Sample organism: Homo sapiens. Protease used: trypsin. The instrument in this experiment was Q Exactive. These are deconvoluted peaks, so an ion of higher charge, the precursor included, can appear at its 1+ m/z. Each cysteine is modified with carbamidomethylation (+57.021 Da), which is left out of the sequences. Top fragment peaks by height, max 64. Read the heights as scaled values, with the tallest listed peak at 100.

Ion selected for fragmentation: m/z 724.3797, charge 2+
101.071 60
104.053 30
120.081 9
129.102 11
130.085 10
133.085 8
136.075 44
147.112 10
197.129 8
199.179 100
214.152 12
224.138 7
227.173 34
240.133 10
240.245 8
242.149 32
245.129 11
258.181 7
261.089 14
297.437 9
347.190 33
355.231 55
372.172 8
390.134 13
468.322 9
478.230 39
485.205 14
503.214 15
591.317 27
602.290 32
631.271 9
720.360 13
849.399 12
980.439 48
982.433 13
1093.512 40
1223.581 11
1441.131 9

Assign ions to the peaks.
mz,ion
147.112,y1 +K
347.190,y3 +AE
478.230,y4 +M
591.317,y5 +I
720.360,y6 +E
849.399,y7 +E
980.439,y8 +M
1093.512,y9 +L
227.173,b2 +LI
355.231,b3 +Q
468.322,b4 +L
129.102,y1-H2O
130.085,y1-NH3
602.290,y10-H2O²⁺
199.179,a2
214.152,internal IQ-CO
242.149,internal IQ
245.129,internal LM
261.089,internal ME
372.172,internal EEI
503.214,internal LMEE
101.071,imm(Q)
104.053,imm(M)

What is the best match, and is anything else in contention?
{"LIQLMEEIMAEK": "very high"}

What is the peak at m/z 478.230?
The peak at m/z 478.230 belongs to y4, i.e. the last 4 residues (MAEK), charge 1+.

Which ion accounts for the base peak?
The peak at m/z 199.179 is assigned to a2, which represents the first 2 residues (LI), charge 1+, minus CO.

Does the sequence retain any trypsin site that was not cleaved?
None present.